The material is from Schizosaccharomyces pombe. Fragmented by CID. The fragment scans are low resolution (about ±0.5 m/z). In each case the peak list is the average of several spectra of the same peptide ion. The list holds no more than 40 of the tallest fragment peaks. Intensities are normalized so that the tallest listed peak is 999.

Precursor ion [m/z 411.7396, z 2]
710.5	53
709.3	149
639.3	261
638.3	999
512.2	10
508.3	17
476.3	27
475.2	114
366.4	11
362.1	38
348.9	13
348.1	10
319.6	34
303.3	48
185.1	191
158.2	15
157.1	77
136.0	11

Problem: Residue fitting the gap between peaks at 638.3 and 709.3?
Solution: The match is alanine (A): gap 71.0, residue mass 71.0.

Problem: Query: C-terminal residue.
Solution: Lysine, written K.

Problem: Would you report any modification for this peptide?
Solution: No, none.

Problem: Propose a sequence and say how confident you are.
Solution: IAYLNTK - high, 98%

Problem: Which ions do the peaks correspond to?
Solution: y5 at 638.3, y5 isotope at 639.3, b2 at 185.1, y6 at 709.3, y4 at 475.2, a2 at 157.1, y3 at 362.1, y5^2 at 319.6, y4 isotope at 476.3, immonium Y at 136.0, b3 at 348.1

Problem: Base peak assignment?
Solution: mz=638.3; ion=y5; description=the last 5 residues (YLNTK), charge 1+

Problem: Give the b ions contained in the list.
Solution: b2 and b3.

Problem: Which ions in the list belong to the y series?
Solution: y3, y4, y5 and y6.